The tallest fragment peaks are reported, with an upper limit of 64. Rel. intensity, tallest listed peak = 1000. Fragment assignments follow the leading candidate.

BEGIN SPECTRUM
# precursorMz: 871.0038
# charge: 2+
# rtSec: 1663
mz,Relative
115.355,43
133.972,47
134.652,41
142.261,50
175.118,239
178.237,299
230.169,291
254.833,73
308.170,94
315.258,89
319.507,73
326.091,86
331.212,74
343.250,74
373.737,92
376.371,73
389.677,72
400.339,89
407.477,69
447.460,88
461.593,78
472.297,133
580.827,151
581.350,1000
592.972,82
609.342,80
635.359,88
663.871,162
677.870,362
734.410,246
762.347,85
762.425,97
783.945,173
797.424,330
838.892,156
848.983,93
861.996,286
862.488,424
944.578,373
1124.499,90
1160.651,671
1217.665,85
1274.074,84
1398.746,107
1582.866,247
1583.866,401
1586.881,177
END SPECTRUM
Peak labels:
  175.12 y1
  581.35 y5
  797.42 y7
  635.36 y9++
  1398.75 y10
  343.25 b1
  472.30 b2
  944.58 b4
  1160.65 b6
  580.83 b6++
  1217.67 b7
  609.34 b7++
  677.87 b8++
  734.41 b9++
  783.95 b10++
  315.26 a1
  862.00 parent-H2O++
  862.49 parent-NH3++
  308.17 GHL internal
  230.17 tag ion
Potential peptides:
- [TMT6plex]-IEK[TMT6plex]DTDGHLVR (confident, 99%)
Modifications: a TMT 6/10/11-plex tag on the N-terminus and a TMT 6/10/11-plex tag on K3
Chemical formula: C70[13C]8H131N19[15N]2O23
Mass error: -0.3 ppm
Bond coverage: 8 of 10
Organism: Felis catus
Observed mass: 1739.993 Da

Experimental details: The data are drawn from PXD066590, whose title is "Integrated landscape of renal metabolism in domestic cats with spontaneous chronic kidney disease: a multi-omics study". Taxonomy: Felis catus. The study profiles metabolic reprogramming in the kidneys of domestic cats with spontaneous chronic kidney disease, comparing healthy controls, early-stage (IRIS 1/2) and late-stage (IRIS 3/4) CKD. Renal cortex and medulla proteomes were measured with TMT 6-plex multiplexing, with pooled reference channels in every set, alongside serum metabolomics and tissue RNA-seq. Sample details: material: kidney cortex. enzyme=trypsin. These spectra were measured on Orbitrap Fusion Lumos.